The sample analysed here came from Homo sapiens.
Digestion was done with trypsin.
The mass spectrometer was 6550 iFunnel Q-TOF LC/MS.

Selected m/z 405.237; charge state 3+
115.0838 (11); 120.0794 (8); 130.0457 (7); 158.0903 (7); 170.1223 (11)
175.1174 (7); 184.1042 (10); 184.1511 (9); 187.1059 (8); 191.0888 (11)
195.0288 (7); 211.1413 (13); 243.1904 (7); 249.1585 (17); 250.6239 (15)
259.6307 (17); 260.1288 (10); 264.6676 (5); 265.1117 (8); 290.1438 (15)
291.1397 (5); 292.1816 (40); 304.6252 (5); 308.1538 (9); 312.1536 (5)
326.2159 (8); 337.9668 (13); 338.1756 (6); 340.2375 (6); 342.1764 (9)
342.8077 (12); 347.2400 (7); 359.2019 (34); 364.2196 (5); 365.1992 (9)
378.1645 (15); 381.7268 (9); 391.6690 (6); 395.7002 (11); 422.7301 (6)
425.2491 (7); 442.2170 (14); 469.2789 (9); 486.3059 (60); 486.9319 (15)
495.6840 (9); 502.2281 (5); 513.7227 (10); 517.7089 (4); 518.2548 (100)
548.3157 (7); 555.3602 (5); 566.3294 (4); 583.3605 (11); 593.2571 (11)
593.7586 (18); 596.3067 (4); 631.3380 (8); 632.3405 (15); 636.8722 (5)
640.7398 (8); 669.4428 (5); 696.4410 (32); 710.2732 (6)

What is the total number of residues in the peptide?
10 residues.

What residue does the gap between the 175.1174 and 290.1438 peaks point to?
Subtraction gives 115.0264, which matches the residue mass of aspartate (D) (115.0269).

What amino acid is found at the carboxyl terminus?
That is arginine (R).

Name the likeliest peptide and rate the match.
- KLPFPIIDDR	98%

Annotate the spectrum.
518.2548 y4
486.3059 b4
292.1816 b5 2+
696.4410 b6
259.6307 y4 2+
290.1438 y2
250.6239 y4-H2O 2+
211.1413 internal-LP
170.1223 b3 2+
583.3605 b5
469.2789 b4-NH3
631.3380 y5
120.0794 imm. F
158.0903 y1-NH3
175.1174 y1
555.3602 a5
566.3294 b5-NH3

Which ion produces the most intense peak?
The peak at m/z 518.2548 is y4: the last 4 residues (IDDR), charge 1+.

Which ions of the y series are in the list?
y1, y2, y4 and y5.

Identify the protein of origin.
Peroxiredoxin-6 (PRDX6, P30041), residues 97 to 106.

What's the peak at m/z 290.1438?
m/z: 290.1438 | Ion: y2 | Description: the last 2 residues (DR), charge 1+